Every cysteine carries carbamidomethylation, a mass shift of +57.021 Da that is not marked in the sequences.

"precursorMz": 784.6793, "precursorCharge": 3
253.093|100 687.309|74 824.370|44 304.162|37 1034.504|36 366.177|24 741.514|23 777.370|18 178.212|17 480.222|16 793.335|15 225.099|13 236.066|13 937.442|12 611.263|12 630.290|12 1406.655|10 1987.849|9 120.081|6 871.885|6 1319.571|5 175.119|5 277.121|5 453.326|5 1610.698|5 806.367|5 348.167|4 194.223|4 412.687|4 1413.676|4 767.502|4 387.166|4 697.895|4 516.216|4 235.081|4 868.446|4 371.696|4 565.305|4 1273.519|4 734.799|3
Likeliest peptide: DHINMMGFSGNNPLHGPNDER (confident)
Molecular formula: C97H146N32O33S2 | Error: -0.5 ppm | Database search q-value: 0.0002 | Species: Trichoplusia ni | Neutral mass: 2351.016 Da | Residues the ladder does not order: D1-H2, M6-G7, S9-N12, P17-D19
Marked peaks:
- y1, 175.119
- y2, 304.162
- y5, 630.290
- y6, 687.309
- y7, 824.370
- y7(2+), 412.687
- y8, 937.442
- y9, 1034.504
- y13, 1406.655
- y14(2+), 777.370
- b2, 253.093
- b3, 366.177
- b4, 480.222
- b5, 611.263
- y7-H2O, 806.367
- b2-H2O, 235.081
- b3-H2O, 348.167
- a2, 225.099
- immonium F, 120.081

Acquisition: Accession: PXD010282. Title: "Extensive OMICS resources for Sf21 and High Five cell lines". The study covers Spodoptera frugiperda and Trichoplusia ni. Conditions of this sample: strain: High Five; material: cells; extract: tryptic peptides, high pH reversed-phase prefractionated; method: MaxQuant Andromeda peak list, HCD FTMS. The digest was prepared with trypsin. The peak lists were processed by MaxQuant, which moves fragments of known charge to their 1+ m/z.